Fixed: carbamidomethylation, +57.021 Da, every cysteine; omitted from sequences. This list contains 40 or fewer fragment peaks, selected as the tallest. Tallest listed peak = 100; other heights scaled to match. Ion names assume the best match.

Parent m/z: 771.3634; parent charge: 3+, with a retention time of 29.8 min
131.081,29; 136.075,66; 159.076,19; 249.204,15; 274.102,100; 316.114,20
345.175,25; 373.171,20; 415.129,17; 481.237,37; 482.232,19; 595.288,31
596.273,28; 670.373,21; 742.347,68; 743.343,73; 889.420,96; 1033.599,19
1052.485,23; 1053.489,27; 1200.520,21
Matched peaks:
mz,ion
481.237,y4
595.288,y5
742.347,y6
889.420,y7
1052.485,y8
159.076,b2
274.102,b3
373.171,b4
670.373,b7
131.081,a2
345.175,a4
316.114,internal-ADE
136.075,imm Y
1053.489,y8 isotope
Suggested sequence: SADVLALADEAGFYFFNGNYK (fairly high)
Theoretical neutral mass: 2311.0797 Da | Mass error: -4.9 ppm | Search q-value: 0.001

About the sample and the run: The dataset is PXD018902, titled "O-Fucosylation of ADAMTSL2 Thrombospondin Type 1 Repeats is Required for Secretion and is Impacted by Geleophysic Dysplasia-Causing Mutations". Sample species: Mus musculus. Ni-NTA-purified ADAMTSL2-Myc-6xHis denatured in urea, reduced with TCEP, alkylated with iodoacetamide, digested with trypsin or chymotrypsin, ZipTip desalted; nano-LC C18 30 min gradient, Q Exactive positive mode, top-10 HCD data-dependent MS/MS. For digestion, trypsin was used. For these measurements the instrument was Q Exactive and fragmentation was done by HCD.